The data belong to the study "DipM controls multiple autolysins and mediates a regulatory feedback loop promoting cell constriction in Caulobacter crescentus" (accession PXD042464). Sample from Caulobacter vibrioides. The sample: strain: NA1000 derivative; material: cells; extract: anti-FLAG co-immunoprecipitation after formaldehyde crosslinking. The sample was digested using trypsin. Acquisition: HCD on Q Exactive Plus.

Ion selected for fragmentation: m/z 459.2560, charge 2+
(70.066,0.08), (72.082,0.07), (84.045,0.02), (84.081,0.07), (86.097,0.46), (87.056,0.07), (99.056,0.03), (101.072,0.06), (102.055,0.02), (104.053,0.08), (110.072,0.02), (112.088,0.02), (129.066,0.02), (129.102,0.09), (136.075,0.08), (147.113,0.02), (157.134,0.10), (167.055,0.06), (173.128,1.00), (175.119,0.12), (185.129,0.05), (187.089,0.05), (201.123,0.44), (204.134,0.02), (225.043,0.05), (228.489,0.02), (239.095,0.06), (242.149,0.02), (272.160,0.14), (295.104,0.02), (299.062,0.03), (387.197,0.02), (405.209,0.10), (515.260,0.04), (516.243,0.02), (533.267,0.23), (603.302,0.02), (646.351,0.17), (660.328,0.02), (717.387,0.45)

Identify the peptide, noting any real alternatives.
1) SLALQTER	99%

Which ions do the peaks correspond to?
84.045: imm(E-H2O)
86.097: imm(L/I)
101.072: imm(Q)
102.055: imm(E)
112.088: imm(R-NH3)
157.134: int LA-CO
173.128: a2
175.119: y1
185.129: int LA
201.123: b2
242.149: int LQ
272.160: b3
387.197: y3-H2O
405.209: y3
515.260: y4-H2O
516.243: y4-NH3
533.267: y4
646.351: y5
717.387: y6

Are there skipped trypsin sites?
Count: 0.

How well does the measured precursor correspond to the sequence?
The m/z should be 459.2562 in theory, so the error is -0.4 ppm.

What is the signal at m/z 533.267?
Assignment for m/z 533.267: y4, i.e. the last 4 residues (QTER), charge 1+.